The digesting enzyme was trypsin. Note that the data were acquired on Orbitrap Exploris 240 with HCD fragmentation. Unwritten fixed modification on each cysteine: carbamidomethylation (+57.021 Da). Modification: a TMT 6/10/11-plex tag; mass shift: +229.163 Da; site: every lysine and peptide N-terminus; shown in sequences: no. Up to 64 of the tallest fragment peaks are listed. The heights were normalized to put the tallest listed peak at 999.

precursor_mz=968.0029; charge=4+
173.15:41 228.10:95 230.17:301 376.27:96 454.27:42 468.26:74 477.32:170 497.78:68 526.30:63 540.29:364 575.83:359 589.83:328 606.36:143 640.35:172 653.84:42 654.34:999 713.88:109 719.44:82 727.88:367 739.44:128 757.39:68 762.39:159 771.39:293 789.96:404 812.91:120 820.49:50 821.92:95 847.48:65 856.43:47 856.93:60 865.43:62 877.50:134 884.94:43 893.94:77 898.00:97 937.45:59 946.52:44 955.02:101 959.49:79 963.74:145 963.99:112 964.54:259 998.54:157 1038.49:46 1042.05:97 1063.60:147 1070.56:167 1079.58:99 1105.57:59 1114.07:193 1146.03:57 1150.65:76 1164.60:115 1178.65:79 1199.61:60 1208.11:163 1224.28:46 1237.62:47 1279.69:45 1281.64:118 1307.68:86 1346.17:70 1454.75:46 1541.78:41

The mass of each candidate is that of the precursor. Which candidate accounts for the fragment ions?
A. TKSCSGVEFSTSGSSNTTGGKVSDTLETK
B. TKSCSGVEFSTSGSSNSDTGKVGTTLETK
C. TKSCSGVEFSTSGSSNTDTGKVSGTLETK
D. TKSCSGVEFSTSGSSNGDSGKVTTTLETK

Select C (TKSCSGVEFSTSGSSNTDTGKVSGTLETK). Matched b and y ions by option: 29 for A, 28 for B, 35 for C and 28 for D.

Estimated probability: 0.99
Fragment annotation:
230.17  intact tag
376.27  y1
468.26  b4^2
477.32  y2
540.29  b6^2
589.83  b7^2
606.36  y3
654.34  b8^2
719.44  y4
727.88  b9^2
739.44  y10^2
762.39  b10-H2O^2
771.39  b10^2
789.96  y11^2
812.91  b11-H2O^2
820.49  y5
821.92  b11^2
847.48  y12^2
856.43  b12-H2O^2
856.93  b12-H2O^2+i
865.43  b12^2
877.50  y6
884.94  b13-H2O^2
893.94  b13^2
898.00  y13^2
937.45  b14^2
946.52  y7-H2O
955.02  y14^2
963.74  precursor-NH3^4
963.99  precursor-NH3^4+i
964.54  y7
998.54  y15^2
1042.05  y16^2
1063.60  y8
1070.56  y17^2
1079.58  b6
1105.57  y18-NH3^2
1114.07  y18^2
1146.03  b18^2
1150.65  a7
1164.60  y19^2
1178.65  b7
1199.61  y20-NH3^2
1208.11  y20^2
1279.69  a8
1281.64  y21^2
1307.68  b8
1346.17  y22^2
1454.75  b9
1541.78  b10